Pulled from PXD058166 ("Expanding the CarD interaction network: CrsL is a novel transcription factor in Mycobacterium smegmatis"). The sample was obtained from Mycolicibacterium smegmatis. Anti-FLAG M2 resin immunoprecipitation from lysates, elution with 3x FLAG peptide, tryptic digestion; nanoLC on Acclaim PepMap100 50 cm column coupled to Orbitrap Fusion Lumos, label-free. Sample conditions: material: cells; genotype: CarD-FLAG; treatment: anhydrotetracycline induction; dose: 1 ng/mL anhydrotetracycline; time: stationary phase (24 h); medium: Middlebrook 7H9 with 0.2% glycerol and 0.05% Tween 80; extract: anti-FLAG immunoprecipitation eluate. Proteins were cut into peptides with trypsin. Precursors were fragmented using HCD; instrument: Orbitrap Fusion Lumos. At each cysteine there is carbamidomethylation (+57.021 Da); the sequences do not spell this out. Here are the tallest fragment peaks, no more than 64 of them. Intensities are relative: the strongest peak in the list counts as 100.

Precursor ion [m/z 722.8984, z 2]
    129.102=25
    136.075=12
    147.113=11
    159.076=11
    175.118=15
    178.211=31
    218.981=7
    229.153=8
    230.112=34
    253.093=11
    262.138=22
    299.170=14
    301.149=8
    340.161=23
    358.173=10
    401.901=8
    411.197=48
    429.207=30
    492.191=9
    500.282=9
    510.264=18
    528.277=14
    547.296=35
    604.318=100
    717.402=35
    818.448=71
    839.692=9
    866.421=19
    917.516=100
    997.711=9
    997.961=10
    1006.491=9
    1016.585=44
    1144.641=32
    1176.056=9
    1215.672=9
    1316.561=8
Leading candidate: SAAAGAVVTLGPQFR - 99%
PTMs: none | Share of listed intensity explained: 75% | Backbone bonds with an ion: 11 of 14 | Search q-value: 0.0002 | Protein's organism: Mycolicibacterium smegmatis | Observed mass: 1443.782 Da
Peak identities: b2 (159.076), y1 (175.118), b3 (230.112), internal AGAV (299.170), b4 (301.149), b5-18 (340.161), b5 (358.173), b6-18 (411.197), b6 (429.207), y9-17^2+ (500.282), b7-18 (510.264), b7 (528.277), y4 (547.296), y5 (604.318), y6 (717.402), y7 (818.448), y8 (917.516), y9 (1016.585), y11 (1144.641), y12 (1215.672)